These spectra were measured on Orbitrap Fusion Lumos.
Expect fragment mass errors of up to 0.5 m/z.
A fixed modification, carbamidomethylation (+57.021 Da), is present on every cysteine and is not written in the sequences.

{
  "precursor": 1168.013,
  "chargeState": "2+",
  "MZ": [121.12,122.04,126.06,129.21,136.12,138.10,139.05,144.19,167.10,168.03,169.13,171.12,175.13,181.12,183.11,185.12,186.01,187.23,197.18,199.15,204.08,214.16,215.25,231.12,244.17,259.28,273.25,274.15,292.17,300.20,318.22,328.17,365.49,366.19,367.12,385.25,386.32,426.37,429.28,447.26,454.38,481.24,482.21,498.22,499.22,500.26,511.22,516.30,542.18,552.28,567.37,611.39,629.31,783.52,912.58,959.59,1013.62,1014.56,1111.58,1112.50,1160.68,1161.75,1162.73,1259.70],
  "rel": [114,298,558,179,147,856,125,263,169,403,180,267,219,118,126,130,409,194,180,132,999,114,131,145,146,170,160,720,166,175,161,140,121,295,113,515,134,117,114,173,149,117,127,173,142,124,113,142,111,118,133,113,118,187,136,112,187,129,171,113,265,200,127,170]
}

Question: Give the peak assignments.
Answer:
175.13,y1
385.25,y3
552.28,y4
1111.58,y9
318.22,b3
447.26,b4
454.38,y4-H3PO4
567.37,y5-H3PO4
783.52,y7-H3PO4
912.58,y8-H3PO4
1013.62,y9-H3PO4
1160.68,y10-H3PO4
1259.70,y11-H3PO4
171.12,b2-H2O
300.20,b3-H2O
429.28,b4-H2O
516.30,b5-H2O
629.31,b6-H2O
386.32,y3 isotope
1014.56,y9-H3PO4 isotope
1112.50,y9 isotope
1161.75,y10-H3PO4 isotope

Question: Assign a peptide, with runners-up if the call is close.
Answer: STEESLSEDVFTESELS(+79.97)PIR
Reliability: 0.98

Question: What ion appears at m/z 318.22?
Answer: m/z: 318.22 | Ion: b3 | Description: the first 3 residues (STE), charge 1+

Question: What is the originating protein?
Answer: Oxidation resistance protein 1 (OXR1, Q8N573), residues 330 to 349.

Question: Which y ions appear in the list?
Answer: y1, y3, y4 and y9.